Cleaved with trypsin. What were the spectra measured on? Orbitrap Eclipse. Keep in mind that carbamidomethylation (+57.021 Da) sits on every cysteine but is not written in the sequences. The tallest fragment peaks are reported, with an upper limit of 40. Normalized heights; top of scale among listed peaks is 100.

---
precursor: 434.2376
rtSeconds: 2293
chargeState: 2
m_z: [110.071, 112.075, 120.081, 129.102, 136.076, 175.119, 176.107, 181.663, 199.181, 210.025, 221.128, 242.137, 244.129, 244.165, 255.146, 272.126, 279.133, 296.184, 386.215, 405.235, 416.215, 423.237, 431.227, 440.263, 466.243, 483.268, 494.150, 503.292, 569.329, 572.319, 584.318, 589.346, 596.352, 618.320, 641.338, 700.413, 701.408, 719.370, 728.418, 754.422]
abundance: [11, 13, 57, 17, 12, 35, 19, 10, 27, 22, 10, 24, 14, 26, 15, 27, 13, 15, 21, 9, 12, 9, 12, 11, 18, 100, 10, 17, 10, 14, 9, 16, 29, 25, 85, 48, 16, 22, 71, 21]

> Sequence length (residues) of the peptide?
A total of 8 residues.

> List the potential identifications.
  DGVIPPNR	95%

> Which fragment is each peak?
- y4, 483.268
- y1, 175.119
- y5, 596.352
- b3, 272.126
- y4²⁺, 242.137
- y3, 386.215
- y4-NH3, 466.243
- a3, 244.129

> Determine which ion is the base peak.
The peak at m/z 483.268 is assigned to y4, which represents the last 4 residues (PPNR), charge 1+.

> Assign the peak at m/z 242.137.
That's y4²⁺ at m/z 242.137, in other words the last 4 residues (PPNR), charge 2+.

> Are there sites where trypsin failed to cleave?
None were missed.